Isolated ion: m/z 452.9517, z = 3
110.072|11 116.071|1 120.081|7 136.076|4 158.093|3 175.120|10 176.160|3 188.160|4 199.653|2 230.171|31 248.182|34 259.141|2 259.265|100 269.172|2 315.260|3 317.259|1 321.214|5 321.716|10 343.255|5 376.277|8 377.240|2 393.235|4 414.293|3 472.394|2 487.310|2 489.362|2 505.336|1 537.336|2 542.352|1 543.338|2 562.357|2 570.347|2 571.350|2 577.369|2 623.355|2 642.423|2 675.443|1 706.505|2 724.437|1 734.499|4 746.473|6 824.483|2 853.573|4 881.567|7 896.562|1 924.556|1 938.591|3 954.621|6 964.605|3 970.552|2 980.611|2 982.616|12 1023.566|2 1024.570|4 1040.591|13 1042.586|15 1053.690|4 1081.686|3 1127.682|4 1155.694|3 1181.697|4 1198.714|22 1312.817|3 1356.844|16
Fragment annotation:
immonium F 120.081
y1-NH3 158.093
y1 175.120
cleaved tag 230.171
y2-NH3 259.141
b1 377.240
y5 623.355
a2 706.505
b2 734.499
a3 853.573
b3 881.567
a4 954.621
b4-H2O 964.605
y6 980.611
b4 982.616
a5 1053.690
b5 1081.686
prec 1356.844
Call: [TMT6plex]-FK[TMT6plex]FTVTR
ID confidence: strong, 90%
PTMs: a TMT 6/10/11-plex tag on the N-terminus and a TMT 6/10/11-plex tag on K2; Elemental formula: C59[13C]8H107N13[15N]2O14; Calculated mass: 1355.8331 Da; Precursor mass error: +0.1 ppm; Matched intensity: 28%; Bonds covered: 6 of 6; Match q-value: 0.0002; Protein: Spore germination protein A3 (gerAC, P07870); Position in protein: 264-270; Neutral mass: 1355.833 Da; Stretches of unproven order: none

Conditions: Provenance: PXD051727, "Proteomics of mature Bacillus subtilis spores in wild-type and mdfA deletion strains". Sample: Bacillus subtilis PY79. Digest: trypsin. The data come from Orbitrap Fusion.